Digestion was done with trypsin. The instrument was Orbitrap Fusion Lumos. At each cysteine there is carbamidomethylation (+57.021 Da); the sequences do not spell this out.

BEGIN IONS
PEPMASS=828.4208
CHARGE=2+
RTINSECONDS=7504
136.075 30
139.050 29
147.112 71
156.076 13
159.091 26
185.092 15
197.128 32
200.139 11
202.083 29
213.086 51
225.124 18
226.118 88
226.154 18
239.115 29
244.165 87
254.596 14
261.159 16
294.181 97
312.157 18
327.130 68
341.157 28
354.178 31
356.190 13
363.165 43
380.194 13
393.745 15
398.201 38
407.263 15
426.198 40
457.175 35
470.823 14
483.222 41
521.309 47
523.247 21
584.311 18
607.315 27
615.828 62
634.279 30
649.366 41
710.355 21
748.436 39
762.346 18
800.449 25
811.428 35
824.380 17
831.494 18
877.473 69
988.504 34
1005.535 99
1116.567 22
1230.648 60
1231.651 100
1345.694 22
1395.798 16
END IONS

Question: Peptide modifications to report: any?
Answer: Yes. Modification list: cyclisation to pyroglutamate on the N-terminus.

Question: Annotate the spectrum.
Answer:
y1	147.112
a2	197.128
int(SN)	202.083
b2	225.124
int(PQ)	226.118
int(IF)	261.159
y2	294.181
b3	312.157
int(PQQ)	354.178
int(QNI)	356.190
a4	398.201
y3	407.263
b4	426.198
int(PQQE)	483.222
y4	521.309
b5	523.247
y10-NH3²⁺	607.315
y10²⁺	615.828
b6-NH3	634.279
y5	649.366
y6	748.436
b7-NH3	762.346
y7	877.473
y8-NH3	988.504
y8	1005.535
y9-NH3	1116.567
y10	1230.648

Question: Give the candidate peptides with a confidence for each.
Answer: (-17.03)-QLSNPQQEVQNIFK (0.99)

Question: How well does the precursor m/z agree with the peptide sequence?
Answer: Theoretical m/z = 828.4230, thus error = -2.7 ppm.